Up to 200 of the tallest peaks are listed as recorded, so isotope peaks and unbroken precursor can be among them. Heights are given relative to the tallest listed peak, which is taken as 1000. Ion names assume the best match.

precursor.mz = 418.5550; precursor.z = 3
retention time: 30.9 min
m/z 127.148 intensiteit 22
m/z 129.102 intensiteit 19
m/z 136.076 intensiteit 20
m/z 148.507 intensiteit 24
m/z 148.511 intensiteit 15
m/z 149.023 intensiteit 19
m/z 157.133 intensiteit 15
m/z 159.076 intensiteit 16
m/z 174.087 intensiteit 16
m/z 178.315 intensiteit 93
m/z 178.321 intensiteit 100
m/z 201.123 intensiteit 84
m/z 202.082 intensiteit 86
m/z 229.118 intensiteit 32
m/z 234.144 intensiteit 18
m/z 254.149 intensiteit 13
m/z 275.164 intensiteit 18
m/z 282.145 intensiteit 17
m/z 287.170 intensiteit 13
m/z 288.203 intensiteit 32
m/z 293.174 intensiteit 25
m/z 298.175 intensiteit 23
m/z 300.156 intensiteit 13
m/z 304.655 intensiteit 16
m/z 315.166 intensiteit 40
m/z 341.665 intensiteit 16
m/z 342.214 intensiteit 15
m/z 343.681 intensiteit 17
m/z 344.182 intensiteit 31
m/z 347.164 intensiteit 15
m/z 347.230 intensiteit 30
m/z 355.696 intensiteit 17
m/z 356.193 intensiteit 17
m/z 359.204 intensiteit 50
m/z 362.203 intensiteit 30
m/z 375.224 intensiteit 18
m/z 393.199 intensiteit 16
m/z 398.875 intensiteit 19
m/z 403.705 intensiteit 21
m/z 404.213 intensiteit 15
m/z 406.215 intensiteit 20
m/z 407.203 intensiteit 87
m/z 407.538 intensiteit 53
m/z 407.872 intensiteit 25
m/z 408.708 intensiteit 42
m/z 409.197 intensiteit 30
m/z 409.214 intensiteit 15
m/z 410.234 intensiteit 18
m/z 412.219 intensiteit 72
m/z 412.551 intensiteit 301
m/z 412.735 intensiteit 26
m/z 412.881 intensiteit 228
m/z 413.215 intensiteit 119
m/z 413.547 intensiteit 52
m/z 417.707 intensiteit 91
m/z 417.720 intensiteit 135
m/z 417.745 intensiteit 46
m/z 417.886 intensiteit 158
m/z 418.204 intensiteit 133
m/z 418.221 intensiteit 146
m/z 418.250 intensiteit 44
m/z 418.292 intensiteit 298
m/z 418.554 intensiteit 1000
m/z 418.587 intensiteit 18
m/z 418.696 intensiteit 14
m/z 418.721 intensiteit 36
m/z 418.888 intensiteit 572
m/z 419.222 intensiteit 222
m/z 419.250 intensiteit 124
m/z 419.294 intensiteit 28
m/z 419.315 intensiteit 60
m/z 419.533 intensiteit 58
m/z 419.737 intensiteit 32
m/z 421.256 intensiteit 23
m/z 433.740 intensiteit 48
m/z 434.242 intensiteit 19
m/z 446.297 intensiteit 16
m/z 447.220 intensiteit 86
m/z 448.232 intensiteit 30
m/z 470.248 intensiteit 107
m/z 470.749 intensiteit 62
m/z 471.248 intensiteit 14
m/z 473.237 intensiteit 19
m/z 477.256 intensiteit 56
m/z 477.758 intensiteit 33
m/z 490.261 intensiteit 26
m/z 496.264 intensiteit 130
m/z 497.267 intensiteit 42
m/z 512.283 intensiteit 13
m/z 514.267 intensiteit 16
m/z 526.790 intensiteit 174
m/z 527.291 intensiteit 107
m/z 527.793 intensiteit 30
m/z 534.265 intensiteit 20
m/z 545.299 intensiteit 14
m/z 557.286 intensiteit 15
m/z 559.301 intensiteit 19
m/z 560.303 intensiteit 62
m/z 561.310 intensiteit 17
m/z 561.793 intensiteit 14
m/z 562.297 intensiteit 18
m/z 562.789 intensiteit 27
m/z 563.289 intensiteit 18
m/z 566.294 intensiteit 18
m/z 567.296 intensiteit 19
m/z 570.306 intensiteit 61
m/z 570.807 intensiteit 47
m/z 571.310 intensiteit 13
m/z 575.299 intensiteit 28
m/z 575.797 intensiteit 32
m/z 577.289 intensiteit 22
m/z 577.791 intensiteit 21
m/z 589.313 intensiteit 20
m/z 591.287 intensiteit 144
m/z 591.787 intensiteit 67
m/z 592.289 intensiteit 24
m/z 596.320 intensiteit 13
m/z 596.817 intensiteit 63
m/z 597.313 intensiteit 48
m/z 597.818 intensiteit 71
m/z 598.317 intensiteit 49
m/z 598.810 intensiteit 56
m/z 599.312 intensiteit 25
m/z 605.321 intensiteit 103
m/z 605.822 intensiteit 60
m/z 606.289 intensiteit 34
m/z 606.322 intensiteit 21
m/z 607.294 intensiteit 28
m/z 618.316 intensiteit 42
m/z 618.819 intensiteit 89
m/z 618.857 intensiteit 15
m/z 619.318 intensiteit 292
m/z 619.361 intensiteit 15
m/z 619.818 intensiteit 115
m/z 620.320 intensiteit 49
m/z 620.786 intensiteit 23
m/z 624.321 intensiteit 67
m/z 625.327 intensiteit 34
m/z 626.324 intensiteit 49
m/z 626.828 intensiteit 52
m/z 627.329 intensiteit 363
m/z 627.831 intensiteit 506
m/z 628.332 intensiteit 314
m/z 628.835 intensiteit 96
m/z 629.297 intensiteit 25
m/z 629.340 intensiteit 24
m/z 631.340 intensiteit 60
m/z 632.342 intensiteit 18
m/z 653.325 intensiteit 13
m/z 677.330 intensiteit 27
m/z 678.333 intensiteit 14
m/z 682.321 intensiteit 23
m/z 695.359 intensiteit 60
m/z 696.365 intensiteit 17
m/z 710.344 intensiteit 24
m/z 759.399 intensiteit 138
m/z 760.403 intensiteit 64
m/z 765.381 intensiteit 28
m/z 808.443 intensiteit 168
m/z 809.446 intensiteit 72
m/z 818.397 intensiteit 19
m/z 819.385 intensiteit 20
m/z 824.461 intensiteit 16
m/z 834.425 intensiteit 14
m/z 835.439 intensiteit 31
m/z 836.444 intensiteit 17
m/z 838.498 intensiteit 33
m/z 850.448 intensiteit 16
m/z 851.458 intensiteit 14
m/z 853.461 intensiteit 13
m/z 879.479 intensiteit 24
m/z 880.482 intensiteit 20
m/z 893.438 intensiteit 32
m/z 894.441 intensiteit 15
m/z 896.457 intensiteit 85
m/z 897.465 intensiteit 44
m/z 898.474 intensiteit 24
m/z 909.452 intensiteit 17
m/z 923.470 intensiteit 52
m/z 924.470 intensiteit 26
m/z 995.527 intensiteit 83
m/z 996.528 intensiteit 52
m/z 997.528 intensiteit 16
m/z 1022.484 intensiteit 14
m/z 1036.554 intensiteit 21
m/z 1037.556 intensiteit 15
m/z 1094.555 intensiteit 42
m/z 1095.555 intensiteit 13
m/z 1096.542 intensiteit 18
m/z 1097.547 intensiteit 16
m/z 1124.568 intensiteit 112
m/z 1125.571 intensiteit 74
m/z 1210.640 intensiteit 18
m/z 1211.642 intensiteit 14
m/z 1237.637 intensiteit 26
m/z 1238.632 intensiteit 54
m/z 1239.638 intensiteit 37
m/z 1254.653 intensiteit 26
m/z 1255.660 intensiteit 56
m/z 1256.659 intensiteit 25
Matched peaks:
y3 +VEK: 375.224
y4 +H: 512.283
y6^2 +AQ: 356.193
y7 +L: 824.461
y7^2: 412.735
y8^2 +D: 470.248
y9^2 +L: 526.790
y10^2 +S: 570.306
z3 +VEK: 359.204
z4 +H: 496.264
z6 +AQ: 695.359
z7 +L: 808.443
z8 +D: 923.470
z9 +L: 1036.554
z10^2 +S: 562.297
b2 +NS: 202.082
b3 +L: 315.166
c4: 447.220
c5 +L: 560.303
c6 +A: 631.340
c7 +Q: 759.399
c8 +H: 896.457
c9 +V: 995.527
c10 +E: 1124.568
c10^2: 562.789
y1-H2O: 129.102
y10-NH3^2: 561.793
z5+H: 625.327
z6+H: 696.365
z7+H: 809.446
z9+H: 1037.556
a2: 174.087
a3: 287.170
precursor-H2O^3: 412.551
precursor^3: 418.554
precursor^2: 627.329
internal SL: 201.123
internal LD: 229.118
internal DLA: 300.156
precursor-H2O^3 isotope: 412.881
precursor-H2O^3 2nd isotope: 413.215
precursor-H2O^3 3rd isotope: 413.547
y8^2 isotope: 470.749
y8^2 2nd isotope: 471.248
z4 isotope: 497.267
y9^2 isotope: 527.291
y9^2 2nd isotope: 527.793
c5 isotope: 561.310
c10^2 isotope: 563.289
y10^2 isotope: 570.807
y10^2 2nd isotope: 571.310
precursor^2 isotope: 627.831
precursor^2 2nd isotope: 628.332
precursor^2 3rd isotope: 628.835
c6 isotope: 632.342
c7 isotope: 760.403
c8 isotope: 897.465
c8 2nd isotope: 898.474
z8 isotope: 924.470
c9 isotope: 996.528
c9 2nd isotope: 997.528
c10 isotope: 1125.571
First choice: NSLDLAQHVEK (0.99)
Modifications: none; Intensity explained: 48%; Cleavages seen: 10 of 10; Neutral mass: 1252.643 Da; Order taken from the database: none

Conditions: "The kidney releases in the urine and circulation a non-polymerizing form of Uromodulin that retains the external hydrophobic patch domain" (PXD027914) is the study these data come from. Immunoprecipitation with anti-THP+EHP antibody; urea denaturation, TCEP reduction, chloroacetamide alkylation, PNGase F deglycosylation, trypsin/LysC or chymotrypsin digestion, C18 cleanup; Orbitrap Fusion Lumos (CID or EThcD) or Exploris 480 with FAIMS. Conditions of this sample: organism: Homo sapiens; method: Orbitrap Fusion Lumos, trypsin digest, EThcD. Digestion enzyme: trypsin. The data were collected using EThcD fragmentation.